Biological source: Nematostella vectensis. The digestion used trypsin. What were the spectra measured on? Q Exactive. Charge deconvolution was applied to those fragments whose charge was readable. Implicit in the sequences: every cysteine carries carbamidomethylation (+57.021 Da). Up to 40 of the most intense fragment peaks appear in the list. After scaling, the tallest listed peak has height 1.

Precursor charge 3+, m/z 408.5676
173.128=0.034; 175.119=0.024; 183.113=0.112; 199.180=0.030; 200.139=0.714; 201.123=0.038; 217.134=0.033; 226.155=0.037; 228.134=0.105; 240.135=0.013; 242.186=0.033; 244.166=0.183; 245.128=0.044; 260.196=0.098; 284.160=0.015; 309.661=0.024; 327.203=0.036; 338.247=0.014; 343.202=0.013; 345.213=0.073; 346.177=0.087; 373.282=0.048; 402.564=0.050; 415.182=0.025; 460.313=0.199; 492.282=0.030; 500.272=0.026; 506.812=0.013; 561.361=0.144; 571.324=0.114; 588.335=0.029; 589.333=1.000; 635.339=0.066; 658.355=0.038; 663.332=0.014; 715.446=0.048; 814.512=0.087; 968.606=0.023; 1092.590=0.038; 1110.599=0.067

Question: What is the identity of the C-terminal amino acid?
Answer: K (lysine).

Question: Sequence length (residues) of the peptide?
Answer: It contains 10 residues.

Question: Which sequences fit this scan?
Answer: LKEEYTSLIK
Match confidence: secure

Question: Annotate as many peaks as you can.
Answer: y4 = 460.313 | y5 = 561.361 | y2 = 260.196 | y9 = 1110.599 | a5 = 635.339 | precursor-H2O+++ = 402.564 | y3 = 373.282 | y9-H2O = 1092.590 | b2 = 242.186 | b4 = 500.272 | b5 = 663.332

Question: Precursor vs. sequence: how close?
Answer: The calculated m/z comes out at 408.5676, for an error of +0.1 ppm.

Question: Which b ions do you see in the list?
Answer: b2, b4 and b5.

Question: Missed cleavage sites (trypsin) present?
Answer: 1 in total, after K2.

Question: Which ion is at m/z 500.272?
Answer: Ion b4 is the peak at m/z 500.272: the first 4 residues (LKEE), charge 1+.